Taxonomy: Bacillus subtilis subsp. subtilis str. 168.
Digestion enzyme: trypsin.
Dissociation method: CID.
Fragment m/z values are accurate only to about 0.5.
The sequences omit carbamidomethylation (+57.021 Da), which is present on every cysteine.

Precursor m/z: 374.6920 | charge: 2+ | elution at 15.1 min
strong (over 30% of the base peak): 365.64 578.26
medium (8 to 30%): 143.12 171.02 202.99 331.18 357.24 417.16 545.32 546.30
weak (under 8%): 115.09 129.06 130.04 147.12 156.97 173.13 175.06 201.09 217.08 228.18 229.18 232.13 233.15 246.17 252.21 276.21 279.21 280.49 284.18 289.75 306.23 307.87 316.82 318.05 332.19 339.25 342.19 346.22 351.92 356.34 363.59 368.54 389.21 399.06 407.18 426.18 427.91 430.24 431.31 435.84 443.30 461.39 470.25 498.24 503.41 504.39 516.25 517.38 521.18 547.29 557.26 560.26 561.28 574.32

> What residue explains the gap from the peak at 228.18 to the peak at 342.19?
They sit 114.01 apart, and that matches asparagine (N) (residue mass 114.04).

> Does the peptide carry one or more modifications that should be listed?
None.

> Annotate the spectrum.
[(175.06, "y1 +R"), (306.23, "y2 +M"), (407.18, "y3 +T"), (521.18, "y4 +N"), (578.26, "y5 +G"), (171.02, "b2 +GI"), (228.18, "b3 +G"), (342.19, "b4 +N"), (389.21, "y3-H2O"), (560.26, "y5-H2O"), (561.28, "y5-NH3"), (143.12, "a2"), (365.64, "parent-H2O++")]

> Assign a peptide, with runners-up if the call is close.
1) GIGNTMR (confidence 99%)

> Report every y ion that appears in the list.
y1, y2, y3, y4 and y5.

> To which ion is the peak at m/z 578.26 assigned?
m/z 578.26 = y5; the last 5 residues (GNTMR), charge 1+.

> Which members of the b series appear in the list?
b2, b3 and b4.